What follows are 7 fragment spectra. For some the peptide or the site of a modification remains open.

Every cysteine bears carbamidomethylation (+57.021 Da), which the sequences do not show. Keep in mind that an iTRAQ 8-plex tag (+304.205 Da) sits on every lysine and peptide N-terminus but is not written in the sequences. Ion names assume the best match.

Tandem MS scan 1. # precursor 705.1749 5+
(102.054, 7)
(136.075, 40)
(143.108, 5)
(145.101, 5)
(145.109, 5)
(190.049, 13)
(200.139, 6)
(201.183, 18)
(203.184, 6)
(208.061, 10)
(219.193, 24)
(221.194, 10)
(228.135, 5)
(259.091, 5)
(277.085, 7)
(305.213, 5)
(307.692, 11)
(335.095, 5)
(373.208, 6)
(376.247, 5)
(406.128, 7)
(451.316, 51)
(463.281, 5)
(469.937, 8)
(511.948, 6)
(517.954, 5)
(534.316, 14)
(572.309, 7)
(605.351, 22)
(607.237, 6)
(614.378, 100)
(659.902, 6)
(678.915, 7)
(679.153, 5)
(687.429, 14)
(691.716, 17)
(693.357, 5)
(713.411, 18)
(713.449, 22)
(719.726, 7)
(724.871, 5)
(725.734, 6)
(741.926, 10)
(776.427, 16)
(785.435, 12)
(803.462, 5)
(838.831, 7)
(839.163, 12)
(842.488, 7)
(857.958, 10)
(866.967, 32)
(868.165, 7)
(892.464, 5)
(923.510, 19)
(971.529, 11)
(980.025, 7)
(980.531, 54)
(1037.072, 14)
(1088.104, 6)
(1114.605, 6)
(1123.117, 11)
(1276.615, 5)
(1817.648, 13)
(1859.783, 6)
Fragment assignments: y1 +K 451.316, y2 +Y 614.378, y2++ 307.692, y3 +V 713.449, y4 +E 842.488, y5 +E 971.529, y10++ 724.871, b1 +A 376.247, b2 +S 463.281, b3 +A 534.316, b4 +A 605.351, b7 +TGE 892.464, b9++ +TK 713.411, b10++ +G 741.926, b11++ +S 785.435, b12++ +Y 866.967, b13++ +L 923.510, b14++ +N 980.531, b15++ +I 1037.072, b17++ +TA 1123.117, b11-H2O++ 776.427, b12-H2O++ 857.958, b17-NH3++ 1114.605, internal LN-CO 200.139, internal LN 228.135, internal EE 259.091, internal M(ox)E 277.085, internal M(ox)EE 406.128, imm. E 102.054, imm. Y 136.075, tag ion 305.213
Candidate sequences:
1. ASAATGETKGSYLNITAGTM(ox)EEVYK with an M+1 precursor - very high
Neutral mass: 3520.838 Da (M+1 peak)

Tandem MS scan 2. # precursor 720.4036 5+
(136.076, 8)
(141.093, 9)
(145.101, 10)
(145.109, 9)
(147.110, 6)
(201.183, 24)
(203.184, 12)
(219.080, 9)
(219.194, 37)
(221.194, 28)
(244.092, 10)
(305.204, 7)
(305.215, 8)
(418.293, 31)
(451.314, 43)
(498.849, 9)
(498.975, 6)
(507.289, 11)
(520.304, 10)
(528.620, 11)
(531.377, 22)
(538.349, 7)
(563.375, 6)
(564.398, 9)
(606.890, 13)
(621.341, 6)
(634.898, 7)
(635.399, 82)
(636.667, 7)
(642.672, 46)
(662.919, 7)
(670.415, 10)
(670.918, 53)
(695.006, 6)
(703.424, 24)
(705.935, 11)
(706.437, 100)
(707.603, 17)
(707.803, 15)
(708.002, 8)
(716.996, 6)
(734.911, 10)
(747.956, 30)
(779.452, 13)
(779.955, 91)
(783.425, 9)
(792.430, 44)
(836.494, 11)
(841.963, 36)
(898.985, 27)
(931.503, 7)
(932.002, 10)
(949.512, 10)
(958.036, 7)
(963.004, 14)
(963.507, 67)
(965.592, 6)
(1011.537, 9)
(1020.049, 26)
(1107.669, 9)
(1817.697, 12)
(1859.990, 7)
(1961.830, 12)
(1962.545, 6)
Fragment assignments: y1 +K 451.314, y2 +I 564.398, y3++ +K 498.849, y4++ +E 563.375, y5++ +S 606.890, y6++ +G 635.399, y7++ +A 670.918, y8++ +A 706.437, y9++ +M(ox) 779.955, y9+++ 520.304, y10++ +L 836.494, y12++ +NE 958.036, b1 +L 418.293, b2 +I 531.377, b4 +GD 703.424, b8++ 734.911, b9++ +D 792.430, b10++ +V 841.963, b11++ +N 898.985, b12++ +E 963.507, b13++ +L 1020.049, y9-CH4SO++ 747.956, y12-NH3++ 949.512, b9-H2O++ 783.425, b13-NH3++ 1011.537, internal M(ox)A 219.080, internal NE 244.092, tag ion 305.215
Candidate sequences:
1. LIGDM(ox)EGKDVNELM(ox)AAGSEKIK with an M+1 precursor - very high
Neutral mass: 3596.982 Da (M+1 peak)

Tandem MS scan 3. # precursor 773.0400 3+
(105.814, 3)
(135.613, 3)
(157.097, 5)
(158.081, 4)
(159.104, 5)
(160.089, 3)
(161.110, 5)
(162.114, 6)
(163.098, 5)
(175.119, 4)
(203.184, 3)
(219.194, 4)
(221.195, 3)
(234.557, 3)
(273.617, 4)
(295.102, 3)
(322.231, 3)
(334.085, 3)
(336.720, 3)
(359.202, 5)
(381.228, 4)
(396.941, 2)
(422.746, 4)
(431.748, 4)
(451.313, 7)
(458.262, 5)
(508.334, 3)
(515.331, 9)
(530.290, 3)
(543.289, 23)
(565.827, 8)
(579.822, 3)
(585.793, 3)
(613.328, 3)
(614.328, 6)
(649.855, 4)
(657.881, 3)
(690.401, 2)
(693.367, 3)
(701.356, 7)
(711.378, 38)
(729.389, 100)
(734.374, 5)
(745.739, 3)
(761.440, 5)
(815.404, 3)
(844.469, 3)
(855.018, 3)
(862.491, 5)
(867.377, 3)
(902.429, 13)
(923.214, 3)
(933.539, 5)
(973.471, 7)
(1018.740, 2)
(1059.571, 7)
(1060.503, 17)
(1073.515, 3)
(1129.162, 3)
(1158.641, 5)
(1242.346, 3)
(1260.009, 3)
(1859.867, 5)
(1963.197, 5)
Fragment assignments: y1 +R 175.119, y3 +PS 359.202, y5 +PS 543.289, y6 +A 614.328, y7 +S 701.356, y8 +N 815.404, y9 +S 902.429, y10 +A 973.471, y11 +S 1060.503, b4 690.401, b5 +A 761.440, b6 +T 862.491, b7 +A 933.539, b6-H2O 844.469, b9-H3PO4 1059.571, b10-H3PO4 1158.641
Candidate sequences:
1. SIANATAGS(ph)VSASNSAPSPSR with an M+1 precursor - high
Neutral mass: 2316.098 Da (M+1 peak)

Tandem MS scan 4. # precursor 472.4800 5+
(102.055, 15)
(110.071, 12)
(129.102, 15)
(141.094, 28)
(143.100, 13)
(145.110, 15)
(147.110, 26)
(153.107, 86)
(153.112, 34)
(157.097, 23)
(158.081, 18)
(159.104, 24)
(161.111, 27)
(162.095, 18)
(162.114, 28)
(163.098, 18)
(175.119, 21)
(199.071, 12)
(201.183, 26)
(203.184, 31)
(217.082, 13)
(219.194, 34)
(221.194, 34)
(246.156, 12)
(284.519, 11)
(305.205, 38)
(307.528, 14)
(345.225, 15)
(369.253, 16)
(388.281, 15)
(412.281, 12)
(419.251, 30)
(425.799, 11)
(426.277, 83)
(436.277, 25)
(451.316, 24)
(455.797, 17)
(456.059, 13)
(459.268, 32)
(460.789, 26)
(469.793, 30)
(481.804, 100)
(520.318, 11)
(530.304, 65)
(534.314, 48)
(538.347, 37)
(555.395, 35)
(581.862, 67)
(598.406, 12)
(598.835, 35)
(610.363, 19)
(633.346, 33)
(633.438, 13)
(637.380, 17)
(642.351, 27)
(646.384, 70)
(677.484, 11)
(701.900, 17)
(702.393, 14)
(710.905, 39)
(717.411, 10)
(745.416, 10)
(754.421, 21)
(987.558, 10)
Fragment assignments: y1 +R 175.119, y2 +A 246.156, y3 +V 345.225, y4 +N 459.268, y5 +A 530.304, y6++ +K 481.804, y7++ +L 538.347, y8++ +S 581.862, y9++ +E 646.384, y10++ +E 710.905, y11++ +S 754.421, b1 +N 419.251, b2++ +K 426.277, b3++ +S 469.793, b4++ +E 534.314, b5++ +E 598.835, b6++ +S 642.351, b8+++ +LK 610.363, y9-H2O++ 637.380, y10-H2O++ 701.900, y10-NH3++ 702.393, y11-H2O++ 745.416, b3-H2O++ 460.789, b6-H2O++ 633.346, internal SE-H2O 199.071, internal SE 217.082, imm. E 102.055
Candidate sequences:
1. NKSEESLKANVAR - very high
Neutral mass: 2357.364 Da

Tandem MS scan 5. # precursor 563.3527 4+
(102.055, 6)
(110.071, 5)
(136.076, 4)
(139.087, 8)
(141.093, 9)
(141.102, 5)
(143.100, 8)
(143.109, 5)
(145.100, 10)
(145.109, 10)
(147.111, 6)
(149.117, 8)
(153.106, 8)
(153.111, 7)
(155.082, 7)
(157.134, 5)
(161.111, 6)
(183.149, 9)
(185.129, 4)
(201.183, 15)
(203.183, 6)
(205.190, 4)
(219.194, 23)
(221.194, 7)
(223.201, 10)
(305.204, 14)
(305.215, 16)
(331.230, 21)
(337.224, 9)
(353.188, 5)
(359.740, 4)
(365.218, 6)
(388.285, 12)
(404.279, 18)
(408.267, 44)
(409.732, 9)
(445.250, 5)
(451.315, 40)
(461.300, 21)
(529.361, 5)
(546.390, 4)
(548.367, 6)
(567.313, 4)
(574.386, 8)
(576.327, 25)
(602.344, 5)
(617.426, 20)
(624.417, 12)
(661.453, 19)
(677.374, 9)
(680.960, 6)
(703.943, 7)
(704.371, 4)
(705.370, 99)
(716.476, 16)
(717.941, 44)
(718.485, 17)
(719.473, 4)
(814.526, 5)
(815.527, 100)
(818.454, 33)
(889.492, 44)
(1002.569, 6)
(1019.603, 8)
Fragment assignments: y1 +K 451.315, y3 +PI 661.453, y3++ 331.230, y4++ +G 359.740, y5 +P 815.527, y5++ 408.267, y6++ +K 624.417, y7++ +L 680.960, y8++ +A 716.476, b1 +V 404.279, b2 +G 461.300, b3 +D 576.327, b4 +E 705.370, b5 +I 818.454, b6 +A 889.492, b7 +L 1002.569, b8++ +K 717.941, y2-H2O 546.390, a4 677.374, internal PG 155.082, internal IA-CO 157.134, internal IA 185.129, internal PGPI 365.218, internal ALK 617.426, imm. E 102.055, tag ion 305.215
Candidate sequences:
1. VGDEIALKPGPIK with an M+1 precursor - very high
Neutral mass: 2249.382 Da (M+1 peak)

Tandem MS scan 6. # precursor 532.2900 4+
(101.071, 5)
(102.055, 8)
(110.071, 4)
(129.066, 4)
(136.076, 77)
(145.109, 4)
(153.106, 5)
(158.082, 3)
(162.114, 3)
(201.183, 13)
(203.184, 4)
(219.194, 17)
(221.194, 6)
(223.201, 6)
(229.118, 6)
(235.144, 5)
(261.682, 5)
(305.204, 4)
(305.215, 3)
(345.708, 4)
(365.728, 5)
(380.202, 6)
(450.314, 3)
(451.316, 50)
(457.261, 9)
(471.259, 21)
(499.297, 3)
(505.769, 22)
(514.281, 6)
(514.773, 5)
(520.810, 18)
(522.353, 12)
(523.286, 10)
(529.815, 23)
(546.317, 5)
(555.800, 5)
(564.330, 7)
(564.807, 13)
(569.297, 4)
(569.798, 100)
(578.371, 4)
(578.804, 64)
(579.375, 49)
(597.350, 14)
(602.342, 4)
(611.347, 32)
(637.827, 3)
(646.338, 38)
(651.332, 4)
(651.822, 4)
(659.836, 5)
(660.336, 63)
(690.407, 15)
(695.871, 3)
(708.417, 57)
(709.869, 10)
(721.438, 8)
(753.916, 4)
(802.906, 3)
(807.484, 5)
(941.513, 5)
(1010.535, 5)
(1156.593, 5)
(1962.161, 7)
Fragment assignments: y1 +K 451.316, y2 +A 522.353, y2++ 261.682, y3 +G 579.375, y4 +E 708.417, y5 +V 807.484, b5 941.513, b5++ 471.259, b6++ +S 514.773, b7 +Q 1156.593, b7++ 578.804, b8++ +Y 660.336, b9++ +V 709.869, b11++ +EG 802.906, y4-H2O 690.407, y4-H2O++ 345.708, b4-H3PO4++ 365.728, b6-H2O 1010.535, b6-H2O++ 505.769, b7-H3PO4++ 529.815, b7-H2O++ 569.798, b8-H3PO4++ 611.347, b8-H2O++ 651.332, b8-NH3++ 651.822, b11-H3PO4++ 753.916, internal GA 129.066, internal VE 229.118, imm. Q 101.071, imm. E 102.055, imm. Y 136.076, tag ion 305.215
Candidate sequences:
1. RSS(ph)LLSQYVEGAK - moderate
2. RS(ph)SLLSQYVEGAK - very low
Neutral mass: 2125.131 Da

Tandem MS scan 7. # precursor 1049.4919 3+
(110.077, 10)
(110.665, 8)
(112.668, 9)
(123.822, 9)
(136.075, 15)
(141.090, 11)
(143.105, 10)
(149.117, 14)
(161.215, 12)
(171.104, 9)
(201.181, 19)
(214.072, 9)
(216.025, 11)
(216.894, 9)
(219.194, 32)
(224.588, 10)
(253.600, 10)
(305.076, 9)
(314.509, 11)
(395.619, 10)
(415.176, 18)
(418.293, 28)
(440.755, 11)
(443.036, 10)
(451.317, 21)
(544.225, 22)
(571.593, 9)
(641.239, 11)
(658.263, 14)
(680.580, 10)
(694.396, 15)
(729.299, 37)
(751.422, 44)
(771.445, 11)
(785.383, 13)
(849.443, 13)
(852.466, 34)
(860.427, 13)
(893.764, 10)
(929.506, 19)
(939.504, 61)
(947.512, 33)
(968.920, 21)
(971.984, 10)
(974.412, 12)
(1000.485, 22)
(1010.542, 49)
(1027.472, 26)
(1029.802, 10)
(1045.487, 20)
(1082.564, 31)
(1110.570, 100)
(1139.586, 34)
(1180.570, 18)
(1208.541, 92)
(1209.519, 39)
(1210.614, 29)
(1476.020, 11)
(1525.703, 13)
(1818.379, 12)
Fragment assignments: y1 +K 451.317, y3 +NE 694.396, y4 +G 751.422, y5 +T 852.466, y6 +S 939.504, y7 +A 1010.542, y8 +E 1139.586, y9 +A 1210.614, b1 +L 418.293, b7 1045.487, b8 +Y 1208.541, b7-H3PO4 947.512, b7-H2O 1027.472, b8-H3PO4 1110.570, internal PSTE 415.176, internal PSTEE 544.225, internal PSTEEN 658.263, imm. Y 136.075
Candidate sequences:
1. LNSS(ph)TSAYPSTEENAAEASTGNEK - low
2. LNS(ph)STSAYPSTEENAAEASTGNEK - very low
3. LNSST(ph)SAYPSTEENAAEASTGNEK - very low
Neutral mass: 3145.454 Da

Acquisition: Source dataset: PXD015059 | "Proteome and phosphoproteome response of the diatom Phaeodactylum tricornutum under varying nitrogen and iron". Source species: Phaeodactylum tricornutum. Source instrument: LTQ Orbitrap Velos.